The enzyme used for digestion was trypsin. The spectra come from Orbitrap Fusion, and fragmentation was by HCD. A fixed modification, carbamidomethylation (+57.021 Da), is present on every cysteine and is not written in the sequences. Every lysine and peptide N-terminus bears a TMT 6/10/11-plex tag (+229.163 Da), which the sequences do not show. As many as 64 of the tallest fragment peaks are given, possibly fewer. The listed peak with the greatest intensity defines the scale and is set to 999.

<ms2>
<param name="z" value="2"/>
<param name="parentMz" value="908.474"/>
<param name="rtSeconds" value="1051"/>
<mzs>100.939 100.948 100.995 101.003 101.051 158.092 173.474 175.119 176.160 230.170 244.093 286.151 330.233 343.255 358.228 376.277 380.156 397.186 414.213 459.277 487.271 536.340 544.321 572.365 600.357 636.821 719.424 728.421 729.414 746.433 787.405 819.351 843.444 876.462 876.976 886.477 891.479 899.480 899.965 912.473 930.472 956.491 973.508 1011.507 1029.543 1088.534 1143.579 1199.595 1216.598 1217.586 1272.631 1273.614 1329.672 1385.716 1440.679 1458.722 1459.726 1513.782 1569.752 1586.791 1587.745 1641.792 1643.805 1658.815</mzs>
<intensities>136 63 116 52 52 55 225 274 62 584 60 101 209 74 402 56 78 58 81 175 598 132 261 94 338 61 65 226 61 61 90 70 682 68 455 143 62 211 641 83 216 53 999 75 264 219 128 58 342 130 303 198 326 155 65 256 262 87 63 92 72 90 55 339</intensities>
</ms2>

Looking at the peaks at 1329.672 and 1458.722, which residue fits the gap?
They sit 129.050 apart, and that matches glutamate (E) (residue mass 129.043).

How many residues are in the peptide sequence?
Residue count: 13.

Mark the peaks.
y1 +R 175.119
y4 +LQQ 544.321
y6 +NE 787.405
y7 +V 886.477
y8 +S 973.508
y9 +D 1088.534
y10 +Q 1216.598
y11 +I 1329.672
y12 +E 1458.722
b1 +Q 358.228
b2 +E 487.271
b3 +I 600.357
b4 +Q 728.421
b5 +D 843.444
b6 +S 930.472
b7 +V 1029.543
b8 +N 1143.579
b9 +E 1272.631
b10 +L 1385.716
b11 +Q 1513.782
y1-NH3 158.092
y2-NH3 286.151
y3-NH3 414.213
y8-NH3 956.491
b6-H2O 912.473
a1 330.233
a2 459.277
a3 572.365
parent-H2O²⁺ 899.480
parent-NH3²⁺ 899.965
internal QD 244.093
cleaved tag 230.170
y12 isotope 1459.726

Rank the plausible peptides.
QEIQDSVNELQQR
Estimated confidence: secure

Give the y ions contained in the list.
y1, y4, y6, y7, y8, y9, y10, y11 and y12.

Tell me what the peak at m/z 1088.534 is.
m/z 1088.534, ion y9, the last 9 residues (DSVNELQQR), charge 1+.